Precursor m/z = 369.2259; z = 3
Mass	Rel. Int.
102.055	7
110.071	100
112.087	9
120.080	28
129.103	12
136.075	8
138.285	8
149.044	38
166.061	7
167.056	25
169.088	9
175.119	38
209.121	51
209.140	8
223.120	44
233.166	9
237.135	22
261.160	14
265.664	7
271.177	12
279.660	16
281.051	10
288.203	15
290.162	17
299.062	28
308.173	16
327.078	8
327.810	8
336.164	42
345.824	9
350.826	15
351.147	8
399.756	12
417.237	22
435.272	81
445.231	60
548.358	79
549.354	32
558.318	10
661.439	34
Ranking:
1. HVAHLLFLR: 0.99
Elemental formula: C53H84N16O10 | Monoisotopic mass: 1104.6556 Da | Precursor error: +0.2 ppm | Cleavages seen: 7 of 8 | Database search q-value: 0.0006 | Order taken from the database: H1-V2
Assigned peaks: 110.071 H immonium; 112.087 R-NH3 immonium; 120.080 F immonium; 175.119 y1+; 209.140 a2+; 223.120 b4++; 233.166 int(LF-CO); 237.135 b2+; 261.160 int(LF); 271.177 y2-NH3+; 279.660 b5++; 288.203 y2+; 290.162 b3-H2O+; 308.173 b3+; 399.756 y6++; 417.237 a4+; 435.272 y3+; 445.231 b4+; 548.358 y4+; 558.318 b5+; 661.439 y5+

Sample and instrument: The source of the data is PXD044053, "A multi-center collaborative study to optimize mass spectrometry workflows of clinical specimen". Source organism: Homo sapiens. Proteins were cut into peptides with trypsin. Fragmented by HCD.